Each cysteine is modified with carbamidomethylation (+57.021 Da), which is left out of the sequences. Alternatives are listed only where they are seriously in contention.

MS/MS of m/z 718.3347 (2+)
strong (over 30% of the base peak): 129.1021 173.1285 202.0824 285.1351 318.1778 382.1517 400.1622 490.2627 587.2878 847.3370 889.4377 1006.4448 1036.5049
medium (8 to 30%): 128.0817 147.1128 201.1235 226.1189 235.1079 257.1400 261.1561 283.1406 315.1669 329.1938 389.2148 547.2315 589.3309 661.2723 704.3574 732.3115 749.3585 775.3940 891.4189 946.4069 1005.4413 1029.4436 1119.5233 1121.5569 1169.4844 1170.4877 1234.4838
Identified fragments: 147.1128 [y(1)], 261.1561 [y(2)], 318.1778 [y(3)], 389.2148 [y(4)], 490.2627 [y(5)], 589.3309 [y(6)], 704.3574 [y(7)], 775.3940 [y(8)], 889.4377 [y(9)], 1036.5049 [y(10)], 587.2878 [y(11)^2+], 400.1622 [b(3)], 547.2315 [b(4)], 661.2723 [b(5)], 732.3115 [b(6)], 847.3370 [b(7)], 946.4069 [b(8)], 129.1021 [y(1)-H2O], 382.1517 [b(3)-H2O], 1029.4436 [b(9)-H2O], 235.1079 [a(2)], 173.1285 [int. VT-CO], 201.1235 [int. VT], 257.1400 [int. FH-CO], 285.1351 [int. FH]
Top hit: DFHFNADVTAGNK
Assignment confidence: near certain, 99%
Monoisotopic mass: 1434.6528 Da | Mass error: +1.4 ppm | Cleavages seen: 11 of 12 | From protein: Hypothetical lipoprotein (Fjoh_3289, A5FER2) | Location: 50-62 | Protein's organism: Flavobacterium johnsoniae | Measured neutral mass: 1434.655 Da | Residues the ladder does not order: D1-F2

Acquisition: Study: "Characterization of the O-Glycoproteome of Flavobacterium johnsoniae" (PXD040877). This sample is of Flavobacterium johnsoniae UW101 origin. Protease used: trypsin. Which instrument? Orbitrap Fusion Lumos.